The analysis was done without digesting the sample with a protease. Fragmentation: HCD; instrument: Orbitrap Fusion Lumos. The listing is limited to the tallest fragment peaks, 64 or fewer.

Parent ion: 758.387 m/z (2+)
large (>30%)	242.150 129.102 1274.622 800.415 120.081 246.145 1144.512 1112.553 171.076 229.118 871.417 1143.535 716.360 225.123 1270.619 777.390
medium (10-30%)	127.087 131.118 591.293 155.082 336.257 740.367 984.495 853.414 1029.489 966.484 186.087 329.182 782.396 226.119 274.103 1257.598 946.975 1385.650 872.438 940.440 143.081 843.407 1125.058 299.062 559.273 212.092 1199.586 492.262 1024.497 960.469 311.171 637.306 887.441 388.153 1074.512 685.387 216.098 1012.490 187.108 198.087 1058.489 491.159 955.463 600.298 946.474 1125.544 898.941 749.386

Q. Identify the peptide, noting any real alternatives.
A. IQSLKDDPSQSANL
Match confidence: firm

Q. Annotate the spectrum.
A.
  242.15 b2
  1274.62 y12
  800.42 b7
  246.15 y2
  1112.55 b10
  229.12 y2-17
  716.36 y7
  225.12 b2-17
  1270.62 b12
  591.29 b11-18^2+
  984.50 b9
  966.48 b9-18
  186.09 int AN
  329.18 b3
  782.40 b7-18
  1257.60 y12-17
  1385.65 y13-17
  1199.59 b11
  311.17 b3-18
  1074.51 y10
  685.39 b6
  216.10 int QS
  198.09 int QS-18
  600.30 b11^2+
  749.39 prec-18^2+